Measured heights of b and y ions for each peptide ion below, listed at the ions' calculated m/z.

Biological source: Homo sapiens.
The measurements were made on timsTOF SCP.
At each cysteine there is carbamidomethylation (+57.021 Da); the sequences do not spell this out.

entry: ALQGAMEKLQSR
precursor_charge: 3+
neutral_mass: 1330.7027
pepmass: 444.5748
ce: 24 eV
mz: [390.210, 503.294, 510.269, 574.298, 631.389, 760.431, 891.472]
intensity: [61, 89, 59, 100, 78, 39, 30]
annotation: ["y3", "y4", "y9^2", "y10^2", "y5", "y6", "y7"]

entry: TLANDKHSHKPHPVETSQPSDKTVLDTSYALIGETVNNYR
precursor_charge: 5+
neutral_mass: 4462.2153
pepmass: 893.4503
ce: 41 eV
mz: [434.220, 452.225, 515.246, 533.270, 566.268, 566.797, 615.323, 625.330, 665.337, 683.852, 706.862, 766.384, 781.913, 846.434, 895.427, 952.448, 1004.491, 1004.503, 1065.532, 1096.546, 1132.586, 1178.616]
intensity: [32, 64, 7, 59, 42, 55, 47, 45, 34, 51, 66, 100, 26, 50, 64, 30, 39, 43, 18, 41, 21, 7]
annotation: ["b8^2", "y3", "b5", "y9^2", "y4", "b10^2", "b11^2", "y11^2", "y5", "b12^2", "y12^2", "y6", "b14^2", "b15^2", "y7", "y8", "b9", "b18^2", "y9", "b20^2", "b10", "y10"]

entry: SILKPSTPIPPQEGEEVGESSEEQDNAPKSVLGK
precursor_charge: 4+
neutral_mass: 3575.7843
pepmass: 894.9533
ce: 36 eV
mz: [314.207, 317.218, 412.747, 416.287, 442.302, 469.289, 503.319, 517.816, 626.387, 630.372, 694.893, 727.435, 728.466, 787.925, 794.894, 799.504, 824.488, 859.416, 887.926, 901.980, 913.547, 937.461, 937.572, 1095.014, 1156.632]
intensity: [29, 47, 34, 12, 30, 52, 23, 7, 18, 33, 47, 28, 33, 30, 58, 41, 57, 40, 100, 31, 7, 34, 23, 23, 23]
annotation: ["b3", "y3", "b8^2", "y4", "b4", "b9^2", "y5", "b10^2", "b6", "b12^2", "b13^2", "b7", "y7", "b15^2", "y15^2", "y8", "b8", "y16^2", "y17^2", "b17^2", "y9", "y18^2", "b9", "y21^2", "y11"]

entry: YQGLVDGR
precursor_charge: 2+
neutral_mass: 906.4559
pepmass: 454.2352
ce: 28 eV
mz: [232.140, 292.129, 347.167, 349.151, 446.236, 462.235, 559.320, 616.341, 744.400]
intensity: [38, 28, 57, 19, 19, 23, 36, 100, 23]
annotation: ["y2", "b2", "y3", "b3", "y4", "b4", "y5", "y6", "y7"]

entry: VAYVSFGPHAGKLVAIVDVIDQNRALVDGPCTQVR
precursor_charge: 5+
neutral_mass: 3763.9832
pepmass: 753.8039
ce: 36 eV
mz: [274.187, 334.176, 380.692, 402.246, 409.203, 433.245, 466.716, 503.294, 516.251, 572.793, 607.819, 608.311, 663.324, 664.362, 667.345, 686.362, 743.383, 749.414, 760.377, 805.956, 807.412, 817.398, 821.419, 855.490, 864.926, 913.004, 921.468, 932.425, 971.002, 1028.516, 1029.515, 1031.494, 1078.050, 1134.592, 1144.578, 1170.110]
intensity: [46, 37, 54, 27, 49, 21, 15, 45, 29, 73, 58, 37, 38, 34, 82, 30, 64, 58, 37, 68, 54, 100, 30, 57, 26, 46, 38, 26, 33, 75, 36, 17, 39, 38, 20, 23]
annotation: ["y2", "b3", "y6^2", "y3", "y7^2", "b4", "y8^2", "y4", "y9^2", "y10^2", "b12^2", "y11^2", "y5", "b13^2", "b6", "y12^2", "y13^2", "b15^2", "y6", "b16^2", "y14^2", "y7", "b8", "b17^2", "y15^2", "b18^2", "y16^2", "y8", "y17^2", "y18^2", "b10", "y9", "y19^2", "y20^2", "y10", "y21^2"]

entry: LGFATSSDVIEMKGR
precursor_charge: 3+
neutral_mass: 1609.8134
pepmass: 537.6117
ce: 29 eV
mz: [232.140, 246.142, 310.663, 318.181, 360.235, 367.205, 416.739, 474.253, 491.276, 517.769, 561.285, 577.298, 611.808, 620.318, 647.327, 664.330, 720.861, 733.403, 749.372, 779.357, 832.471, 947.498, 1034.530, 1121.562]
intensity: [40, 57, 65, 57, 96, 51, 62, 29, 46, 48, 100, 42, 49, 44, 76, 27, 28, 50, 54, 40, 38, 29, 47, 7]
annotation: ["y2", "y4^2", "y5^2", "b3", "y3", "y6^2", "y7^2", "y8^2", "y4", "y9^2", "y10^2", "b6", "y11^2", "y5", "y12^2", "b7", "y13^2", "y6", "y14^2", "b8", "y7", "y8", "y9", "y10"]

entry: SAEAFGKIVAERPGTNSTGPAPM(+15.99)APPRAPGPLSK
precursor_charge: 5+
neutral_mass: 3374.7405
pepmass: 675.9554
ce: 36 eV
mz: [288.119, 359.156, 552.290, 598.356, 619.340, 667.866, 691.341, 703.385, 751.911, 780.422]
intensity: [23, 12, 79, 30, 100, 48, 51, 60, 100, 47]
annotation: ["b3", "b4", "b11^2", "y6", "y12^2", "y13^2", "b7", "y14^2", "y15^2", "y16^2"]

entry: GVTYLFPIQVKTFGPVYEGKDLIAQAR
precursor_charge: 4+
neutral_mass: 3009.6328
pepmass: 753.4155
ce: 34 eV
mz: [246.156, 258.145, 374.215, 421.208, 445.252, 486.285, 534.292, 558.336, 671.420, 730.399, 758.910, 778.413, 786.447, 882.968, 971.563, 996.549]
intensity: [81, 40, 70, 28, 9, 57, 54, 57, 26, 38, 58, 100, 29, 47, 54, 55]
annotation: ["y2", "b3", "y3", "b4", "y4", "y9^2", "b5", "y5", "y6", "y13^2", "y14^2", "b7", "y7", "y16^2", "y9", "y18^2"]

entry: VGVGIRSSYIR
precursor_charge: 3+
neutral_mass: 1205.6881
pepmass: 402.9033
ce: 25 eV
mz: [288.203, 391.219, 426.271, 451.266, 476.272, 525.806, 538.298, 554.317, 582.372, 625.330, 894.516]
intensity: [53, 40, 31, 25, 42, 4, 9, 100, 26, 17, 10]
annotation: ["y2", "y6^2", "b5", "y3", "y8^2", "y9^2", "y4", "y10^2", "b6", "y5", "y7"]

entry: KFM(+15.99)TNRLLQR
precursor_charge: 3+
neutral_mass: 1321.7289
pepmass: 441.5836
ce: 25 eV
mz: [303.178, 400.248, 416.262, 450.772, 524.254, 524.290, 529.346, 597.824, 900.537]
intensity: [45, 29, 25, 49, 26, 41, 35, 100, 26]
annotation: ["y2", "y6^2", "y3", "y7^2", "b4", "y8^2", "y4", "y9^2", "y7"]

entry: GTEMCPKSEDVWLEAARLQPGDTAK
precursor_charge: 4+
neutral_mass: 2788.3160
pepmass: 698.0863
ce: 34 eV
mz: [288.119, 319.198, 419.159, 434.225, 491.246, 528.793, 564.312, 568.223, 579.190, 588.299, 628.833, 685.375, 778.415, 829.441, 985.543, 993.500, 1127.617]
intensity: [26, 6, 39, 17, 48, 72, 87, 24, 17, 34, 100, 86, 31, 31, 24, 45, 15]
annotation: ["b3", "y3", "b4", "y4", "y5", "y10^2", "y11^2", "b10^2", "b5", "y6", "y12^2", "y13^2", "y14^2", "y8", "y9", "y18^2", "y11"]

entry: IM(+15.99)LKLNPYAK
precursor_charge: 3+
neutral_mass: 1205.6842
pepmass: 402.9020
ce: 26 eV
mz: [218.150, 261.127, 381.213, 478.266, 502.306, 547.307, 592.309, 705.393, 729.433, 833.488]
intensity: [95, 64, 59, 100, 14, 91, 65, 46, 71, 99]
annotation: ["y2", "b2", "y3", "y4", "b4", "y9^2", "y5", "y6", "b6", "y7"]